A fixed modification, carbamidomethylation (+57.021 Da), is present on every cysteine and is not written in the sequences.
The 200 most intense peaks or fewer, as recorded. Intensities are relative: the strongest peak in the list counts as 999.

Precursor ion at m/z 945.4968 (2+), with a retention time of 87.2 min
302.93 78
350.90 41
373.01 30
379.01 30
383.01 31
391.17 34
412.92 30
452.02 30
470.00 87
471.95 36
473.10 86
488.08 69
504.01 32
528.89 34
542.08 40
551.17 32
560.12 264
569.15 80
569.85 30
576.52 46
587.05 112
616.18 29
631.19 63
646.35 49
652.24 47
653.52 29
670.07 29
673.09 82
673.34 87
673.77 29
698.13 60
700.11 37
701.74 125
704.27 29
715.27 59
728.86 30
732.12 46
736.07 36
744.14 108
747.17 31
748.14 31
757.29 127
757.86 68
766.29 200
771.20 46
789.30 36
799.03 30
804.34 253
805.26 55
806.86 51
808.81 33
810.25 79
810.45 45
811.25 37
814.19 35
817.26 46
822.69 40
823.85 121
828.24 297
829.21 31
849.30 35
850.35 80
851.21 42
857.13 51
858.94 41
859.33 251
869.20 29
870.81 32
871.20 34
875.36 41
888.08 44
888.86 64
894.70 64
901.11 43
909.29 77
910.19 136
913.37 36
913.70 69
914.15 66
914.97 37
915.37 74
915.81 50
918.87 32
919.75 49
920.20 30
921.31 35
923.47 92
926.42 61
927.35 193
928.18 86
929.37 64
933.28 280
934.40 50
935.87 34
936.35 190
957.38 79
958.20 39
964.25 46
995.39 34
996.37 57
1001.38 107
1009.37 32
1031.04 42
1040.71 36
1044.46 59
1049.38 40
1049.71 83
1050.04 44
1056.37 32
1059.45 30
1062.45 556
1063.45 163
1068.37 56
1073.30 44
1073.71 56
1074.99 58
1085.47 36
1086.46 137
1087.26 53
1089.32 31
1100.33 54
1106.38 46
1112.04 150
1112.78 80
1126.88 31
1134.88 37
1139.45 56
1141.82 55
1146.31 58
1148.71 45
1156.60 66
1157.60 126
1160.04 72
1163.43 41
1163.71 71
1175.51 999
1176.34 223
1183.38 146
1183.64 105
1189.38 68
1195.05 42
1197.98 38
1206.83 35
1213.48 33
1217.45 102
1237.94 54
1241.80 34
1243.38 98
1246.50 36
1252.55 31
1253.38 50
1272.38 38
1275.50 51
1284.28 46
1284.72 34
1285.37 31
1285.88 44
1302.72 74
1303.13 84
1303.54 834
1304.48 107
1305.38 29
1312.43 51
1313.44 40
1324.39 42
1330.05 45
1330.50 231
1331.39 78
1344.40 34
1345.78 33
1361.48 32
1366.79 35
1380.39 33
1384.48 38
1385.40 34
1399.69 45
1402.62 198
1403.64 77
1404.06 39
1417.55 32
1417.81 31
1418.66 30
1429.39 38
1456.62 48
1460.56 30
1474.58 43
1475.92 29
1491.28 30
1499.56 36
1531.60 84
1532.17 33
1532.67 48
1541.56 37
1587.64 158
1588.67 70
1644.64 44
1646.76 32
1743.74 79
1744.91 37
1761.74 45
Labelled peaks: 473.10 -> y5, 560.12 -> y6 +S, 673.34 -> y7 +L, 804.34 -> y8 +M, 933.28 -> y9 +E, 1062.45 -> y10 +E, 1175.51 -> y11 +L, 1303.54 -> y12 +K, 1402.62 -> y13 +V, 701.74 -> y13++, 1531.60 -> y14 +E, 766.29 -> y14++, 1646.76 -> y15 +D, 823.85 -> y15++, 859.33 -> y16++ +A, 488.08 -> b5, 587.05 -> b6 +V, 715.27 -> b7 +K, 828.24 -> b8 +L, 957.38 -> b9 +E, 1086.46 -> b10 +E, 1217.45 -> b11 +M, 1330.50 -> b12 +L, 1417.55 -> b13 +S, 1474.58 -> b14 +G, 1587.64 -> b15 +I, 1644.64 -> b16 +G, 1743.74 -> b17 +V, 915.37 -> y9-H2O, 757.29 -> y14-H2O++, 850.35 -> y16-H2O++, 470.00 -> b5-H2O, 569.15 -> b6-H2O, 698.13 -> b7-NH3, 810.25 -> b8-H2O, 1068.37 -> b10-H2O, 1456.62 -> b14-H2O, 936.35 -> prec-H2O++, 805.26 -> y8 M+1, 829.21 -> b8 M+1, 934.40 -> y9 M+1, 958.20 -> b9 M+1, 1063.45 -> y10 M+1, 1087.26 -> b10 M+1, 1176.34 -> y11 M+1, 1304.48 -> y12 M+1, 1331.39 -> b12 M+1, 1403.64 -> y13 M+1, 1588.67 -> b15 M+1, 1744.91 -> b17 M+1
Leading candidate: TAADEVKLEEMLSGIGVK
Reliability: 99%
Molecular formula: C81H140N20O29S
Mass error: -1.3 ppm
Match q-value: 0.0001
Precursor neutral mass: 1888.979 Da

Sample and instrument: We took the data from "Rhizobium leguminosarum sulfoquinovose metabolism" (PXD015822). The sample derives from Rhizobium cf. leguminosarum. Experimental condition: material: whole cell lysate; treatment: sulfoquinovose. Protein digestion was performed with trypsin. MS instrument: LTQ Orbitrap Elite | fragmentation: CID. The fragment scans are low resolution (about ±0.5 m/z).